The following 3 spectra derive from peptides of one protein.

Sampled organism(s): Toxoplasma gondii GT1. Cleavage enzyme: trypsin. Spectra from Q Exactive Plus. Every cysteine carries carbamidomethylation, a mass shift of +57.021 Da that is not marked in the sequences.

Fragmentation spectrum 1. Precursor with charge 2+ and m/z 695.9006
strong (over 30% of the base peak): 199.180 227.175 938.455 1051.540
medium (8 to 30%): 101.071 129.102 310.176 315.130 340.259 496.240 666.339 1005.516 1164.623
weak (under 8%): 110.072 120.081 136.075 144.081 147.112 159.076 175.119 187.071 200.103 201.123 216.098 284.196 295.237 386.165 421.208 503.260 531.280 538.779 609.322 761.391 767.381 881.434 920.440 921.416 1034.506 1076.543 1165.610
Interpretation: LLLIGNTGIGEYK, probability 99%
Marked peaks:
- y1-H2O, 129.10
- imm(Y), 136.08
- y1, 147.11
- TG internal, 159.08
- GE internal, 187.07
- a2, 199.18
- NT internal, 216.10
- b2, 227.18
- LIG internal, 284.20
- y2, 310.18
- b3, 340.26
- y3-H2O, 421.21
- y4, 496.24
- y5, 609.32
- y6, 666.34
- y8, 881.43
- y9-H2O, 920.44
- y9, 938.46
- y10-NH3, 1034.51
- y10, 1051.54
- y11, 1164.62

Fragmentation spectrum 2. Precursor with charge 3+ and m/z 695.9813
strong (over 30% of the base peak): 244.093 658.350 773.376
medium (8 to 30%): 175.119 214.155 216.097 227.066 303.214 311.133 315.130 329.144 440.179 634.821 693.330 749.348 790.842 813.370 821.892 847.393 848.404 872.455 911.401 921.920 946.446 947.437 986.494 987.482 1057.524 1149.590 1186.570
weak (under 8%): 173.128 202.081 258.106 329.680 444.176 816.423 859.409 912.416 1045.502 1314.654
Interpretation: DQAEQEAQEANVDPEEKR, probability 99%
Marked peaks:
- y1, 175.12
- a2, 216.10
- b2-NH3, 227.07
- b2, 244.09
- EQ internal, 258.11
- y2, 303.21
- QAE-H2O internal, 311.13
- b3, 315.13
- QAE internal, 329.14
- y5 2+, 329.68
- b4, 444.18
- y5, 658.35
- y12 2+, 693.33
- y13-NH3 2+, 749.35
- y6, 773.38
- y14-NH3 2+, 813.37
- y14 2+, 821.89
- y7, 872.46
- y16 2+, 921.92
- y8, 986.49
- y9, 1057.52
- y10, 1186.57

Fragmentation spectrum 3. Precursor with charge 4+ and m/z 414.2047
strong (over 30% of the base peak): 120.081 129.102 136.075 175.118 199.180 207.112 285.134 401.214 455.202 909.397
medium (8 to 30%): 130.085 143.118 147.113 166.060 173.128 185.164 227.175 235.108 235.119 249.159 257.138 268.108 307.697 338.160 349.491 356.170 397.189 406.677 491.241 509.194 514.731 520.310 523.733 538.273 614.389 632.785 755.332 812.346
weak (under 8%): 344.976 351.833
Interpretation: ILYAFHPGGCHPER, probability 99%
Marked peaks:
- imm(F), 120.08
- imm(Y), 136.08
- y1, 175.12
- a2, 199.18
- YA-CO internal, 207.11
- b2, 227.18
- YA internal, 235.11
- HP internal, 235.12
- FH-CO internal, 257.14
- FH internal, 285.13
- y9 3+, 349.49
- AFH internal, 356.17
- y3, 401.21
- y7 2+, 406.68
- y8 2+, 455.20
- PGGCH internal, 509.19
- y9-H2O 2+, 514.73
- y9 2+, 523.73
- y4, 538.27
- y11 2+, 632.79
- y6, 755.33
- y7, 812.35
- y8, 909.40

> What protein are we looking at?
Inner membrane complex protein IMC2A (TGGT1_228170, S7UX86).